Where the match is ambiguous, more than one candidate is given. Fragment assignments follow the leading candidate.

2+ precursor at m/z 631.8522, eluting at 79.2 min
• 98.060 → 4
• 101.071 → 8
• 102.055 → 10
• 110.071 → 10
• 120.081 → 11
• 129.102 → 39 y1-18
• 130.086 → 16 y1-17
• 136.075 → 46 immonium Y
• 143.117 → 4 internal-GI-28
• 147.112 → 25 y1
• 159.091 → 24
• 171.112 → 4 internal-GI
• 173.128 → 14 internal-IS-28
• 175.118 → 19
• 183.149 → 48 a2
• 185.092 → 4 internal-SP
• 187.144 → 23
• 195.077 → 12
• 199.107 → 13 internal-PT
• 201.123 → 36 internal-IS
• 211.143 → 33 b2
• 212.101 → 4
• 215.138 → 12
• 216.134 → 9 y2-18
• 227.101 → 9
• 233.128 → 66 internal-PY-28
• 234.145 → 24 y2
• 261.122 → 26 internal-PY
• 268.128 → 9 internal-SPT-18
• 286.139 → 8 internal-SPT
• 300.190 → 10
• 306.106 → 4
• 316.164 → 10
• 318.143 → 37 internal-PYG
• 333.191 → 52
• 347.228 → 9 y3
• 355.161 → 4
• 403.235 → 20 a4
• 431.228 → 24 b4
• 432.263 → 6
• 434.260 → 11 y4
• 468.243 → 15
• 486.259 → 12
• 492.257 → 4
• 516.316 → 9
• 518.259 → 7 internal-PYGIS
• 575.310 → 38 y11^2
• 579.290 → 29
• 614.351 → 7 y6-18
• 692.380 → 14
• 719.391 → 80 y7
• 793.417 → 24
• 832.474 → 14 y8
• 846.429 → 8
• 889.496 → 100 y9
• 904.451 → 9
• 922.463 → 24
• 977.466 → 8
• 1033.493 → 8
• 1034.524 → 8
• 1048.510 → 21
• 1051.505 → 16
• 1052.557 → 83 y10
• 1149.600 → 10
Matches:
#1 LPYGISPTSLSK | high, 99%
Modified residues: none
Calculated monoisotopic mass: 1261.6918 Da
Error: -1.5 ppm
Intensity explained: 65%
Cleavages seen: 9 of 11
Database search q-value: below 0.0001
Organism: Mytilus edulis
Measured neutral mass: 1261.690 Da
Stretches of unproven order: S6-T8

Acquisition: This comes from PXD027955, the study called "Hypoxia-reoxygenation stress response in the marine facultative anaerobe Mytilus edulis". The sample was prepared from Mytilus edulis. Sample details: material: digestive gland mitochondria; extract: phosphoprotein enrichment; treatment: hypoxia-reoxygenation (10 min anoxia, 15 min reoxygenation). Protease: trypsin. Which instrument? Q Exactive.